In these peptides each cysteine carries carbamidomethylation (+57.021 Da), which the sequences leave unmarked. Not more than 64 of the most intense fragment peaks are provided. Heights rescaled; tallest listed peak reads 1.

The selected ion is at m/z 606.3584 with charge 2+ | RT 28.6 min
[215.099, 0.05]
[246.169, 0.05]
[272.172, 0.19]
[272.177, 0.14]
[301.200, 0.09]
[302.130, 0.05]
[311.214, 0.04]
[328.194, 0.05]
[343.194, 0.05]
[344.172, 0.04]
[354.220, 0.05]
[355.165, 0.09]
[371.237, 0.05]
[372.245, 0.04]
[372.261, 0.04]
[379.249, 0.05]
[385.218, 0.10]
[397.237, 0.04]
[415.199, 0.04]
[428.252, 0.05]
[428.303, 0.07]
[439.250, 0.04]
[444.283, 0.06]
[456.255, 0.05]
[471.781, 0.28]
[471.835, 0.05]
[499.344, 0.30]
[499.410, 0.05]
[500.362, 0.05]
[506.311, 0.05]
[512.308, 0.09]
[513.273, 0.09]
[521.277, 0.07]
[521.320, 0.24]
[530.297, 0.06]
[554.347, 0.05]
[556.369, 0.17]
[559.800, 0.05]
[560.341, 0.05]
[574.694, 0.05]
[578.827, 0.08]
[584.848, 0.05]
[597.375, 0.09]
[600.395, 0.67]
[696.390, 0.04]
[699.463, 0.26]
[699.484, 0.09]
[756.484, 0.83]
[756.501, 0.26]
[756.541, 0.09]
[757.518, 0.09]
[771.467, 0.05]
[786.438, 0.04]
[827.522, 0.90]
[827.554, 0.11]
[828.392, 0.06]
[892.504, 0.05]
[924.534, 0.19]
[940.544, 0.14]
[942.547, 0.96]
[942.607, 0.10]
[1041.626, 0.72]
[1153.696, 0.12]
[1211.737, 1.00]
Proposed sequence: GLVDAGVTKVPR
Conf.: confident, 99%
Chemical formula: C53H94N16O16
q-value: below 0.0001
Neutral mass: 1210.702 Da
Order not fixed by the main ion series: G1-L2, P11-R12
Ions assigned: 272.17 = y2 | 328.19 = internal LVD | 354.22 = y3-17 | 371.24 = y3 | 385.22 = b4 | 456.26 = b5 | 471.78 = y9(2+) | 499.34 = y4 | 512.31 = y10-18(2+) | 513.27 = b6 | 521.32 = y10(2+) | 600.40 = y5 | 699.46 = y6 | 756.48 = y7 | 827.52 = y8 | 924.53 = y9-18 | 940.54 = b10 | 942.55 = y9 | 1041.63 = y10

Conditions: The sample was obtained from Arabidopsis thaliana. Recorded for this sample: material: seedlings; time: 10 days; extract: anti-GFP immunoprecipitation. Protease: trypsin. Spectra were acquired by CID fragmentation; the instrument was timsTOF Pro.